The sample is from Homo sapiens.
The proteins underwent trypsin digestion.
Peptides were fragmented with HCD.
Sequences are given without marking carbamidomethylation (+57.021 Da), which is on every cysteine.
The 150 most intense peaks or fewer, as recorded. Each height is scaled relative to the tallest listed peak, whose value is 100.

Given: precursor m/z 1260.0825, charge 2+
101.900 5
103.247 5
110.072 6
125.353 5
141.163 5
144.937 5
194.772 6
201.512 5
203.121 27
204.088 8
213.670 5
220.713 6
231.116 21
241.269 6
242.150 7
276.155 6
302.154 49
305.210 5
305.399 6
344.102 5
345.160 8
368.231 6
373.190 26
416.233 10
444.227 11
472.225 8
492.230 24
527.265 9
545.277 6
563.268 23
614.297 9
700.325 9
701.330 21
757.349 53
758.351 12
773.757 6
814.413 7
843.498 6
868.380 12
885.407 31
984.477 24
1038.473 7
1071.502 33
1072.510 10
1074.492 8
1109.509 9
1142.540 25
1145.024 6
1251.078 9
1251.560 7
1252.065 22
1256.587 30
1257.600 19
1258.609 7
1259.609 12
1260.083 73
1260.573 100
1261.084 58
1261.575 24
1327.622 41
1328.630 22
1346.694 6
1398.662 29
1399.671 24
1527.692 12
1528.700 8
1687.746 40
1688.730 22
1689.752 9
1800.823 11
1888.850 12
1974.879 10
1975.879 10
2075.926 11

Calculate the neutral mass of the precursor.
Applying (m/z − 1.00728) × 2 yields 2518.150 Da.

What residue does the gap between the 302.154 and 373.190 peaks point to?
Gap 71.036: alanine (A), residue mass 71.037.

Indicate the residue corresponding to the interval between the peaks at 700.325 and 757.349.
Between the peaks lies a gap of 57.024, matching glycine (G), for which the residue mass is 57.021.

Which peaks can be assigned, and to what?
* 276.155 = y2
* 492.230 = y4
* 563.268 = y5
* 700.325 = y6
* 757.349 = y7
* 885.407 = y8
* 984.477 = y9
* 1071.502 = y10
* 1142.540 = y11
* 1256.587 = y12
* 1327.622 = y13
* 1398.662 = y14
* 1527.692 = y15
* 1687.746 = y16
* 1800.823 = y17
* 1974.879 = y19
* 2075.926 = y20
* 1038.473 = y20(2+)
* 1109.509 = y22(2+)
* 1145.024 = y23(2+)
* 231.116 = b2
* 302.154 = b3
* 373.190 = b4
* 444.227 = b5
* 545.277 = b6
* 868.380 = y8-17
* 527.265 = b6-18
* 614.297 = b7-18
* 701.330 = b8-18
* 814.413 = b9-18
* 203.121 = a2
* 416.233 = a5
* 1251.078 = precursor-18(2+)
* 1251.560 = precursor-17(2+)
* 1260.083 = precursor(2+)
* 242.150 = VAA internal
* 110.072 = H immonium
* 758.351 = y7 13C
* 1072.510 = y10 13C
* 1257.600 = y12 13C
* 1258.609 = y12 13C2
* 1328.630 = y13 13C
* 1399.671 = y14 13C
* 1528.700 = y15 13C
* 1975.879 = y19 13C

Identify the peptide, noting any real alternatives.
MVAAATSSLCEAANASVQGHASEEK
How sure: 0.99
Not ruled out: none

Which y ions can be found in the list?
y2, y4, y5, y6, y7, y8, y9, y10, y11, y12, y13, y14, y15, y16, y17, y19, y20, y22 and y23.

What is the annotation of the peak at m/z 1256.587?
At m/z 1256.587: y12, corresponding to the last 12 residues (NASVQGHASEEK), charge 1+.

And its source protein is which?
Talin-2 (TLN2, Q9Y4G6), residues 2400 to 2424.